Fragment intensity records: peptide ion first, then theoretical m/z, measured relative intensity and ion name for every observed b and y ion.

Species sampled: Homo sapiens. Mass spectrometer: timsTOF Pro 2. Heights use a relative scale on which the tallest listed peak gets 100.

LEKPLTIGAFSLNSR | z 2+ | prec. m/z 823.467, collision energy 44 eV
<pre>
371.2289 100.0 "b(3)"
581.3657 48.0 "b(5)"
682.4134 50.4 "b(6)"
964.5211 72.4 "y(9)"
1065.5687 39.0 "y(10)"
1275.7056 92.7 "y(12)"
</pre>

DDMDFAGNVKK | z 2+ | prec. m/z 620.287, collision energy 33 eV
<pre>
477.1286 64.5 "b(4)"
545.3406 55.4 "y(5)"
616.3777 87.9 "y(6)"
763.4461 40.4 "y(7)"
878.4730 100.0 "y(8)"
1009.5135 59.0 "y(9)"
</pre>

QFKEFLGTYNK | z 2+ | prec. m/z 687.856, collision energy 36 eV
<pre>
276.1343 58.0 "b(2)"
525.2667 97.7 "y(4)"
533.2719 26.0 "b(4)"
582.2882 100.0 "y(5)"
680.3402 85.5 "b(5)"
695.3723 90.8 "y(6)"
842.4407 66.4 "y(7)"
850.4457 58.8 "b(7)"
971.4833 41.2 "y(8)"
1099.5782 53.4 "y(9)"
</pre>